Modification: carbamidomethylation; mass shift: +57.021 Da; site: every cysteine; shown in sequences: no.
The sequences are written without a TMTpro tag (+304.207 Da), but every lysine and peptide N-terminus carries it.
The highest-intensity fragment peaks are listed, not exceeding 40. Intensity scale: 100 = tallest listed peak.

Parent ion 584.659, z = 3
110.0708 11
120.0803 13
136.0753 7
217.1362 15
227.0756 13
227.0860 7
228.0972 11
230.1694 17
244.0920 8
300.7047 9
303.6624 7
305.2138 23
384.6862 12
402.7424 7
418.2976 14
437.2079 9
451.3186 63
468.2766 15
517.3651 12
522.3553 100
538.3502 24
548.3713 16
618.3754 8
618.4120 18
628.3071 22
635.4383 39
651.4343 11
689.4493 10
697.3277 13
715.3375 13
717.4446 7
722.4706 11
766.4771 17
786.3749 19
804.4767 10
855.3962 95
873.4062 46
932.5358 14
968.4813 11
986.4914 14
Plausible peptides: {"YCSASIMLAK": "secure, 99%"}
Mods: only the fixed ones
Elemental formula: C65[13C]14H132N14[15N]4O21S2
Monoisotopic mass: 1750.9607 Da
Matched intensity: 65%
Cleavages seen: 9 of 9
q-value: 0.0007
Measured neutral mass: 1750.955 Da
Order taken from the database: none
Matched peaks:
y_2	522.3553
b_5-H2O	855.3962
y_1	451.3186
b_5	873.4062
y_3	635.4383
tag ion	305.2138
b_2	628.3071
b_4	786.3749
y_3-NH3	618.4120
y_4	766.4771
b_1	468.2766
b_6	986.4914
b_3-H2O	697.3277
b_3	715.3375
b_6-H2O	968.4813
immonium Y	136.0753

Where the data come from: Proteolysis: trypsin. Acquisition instrument: Orbitrap Exploris 480. These are deconvoluted peaks, so an ion of higher charge, the precursor included, can appear at its 1+ m/z.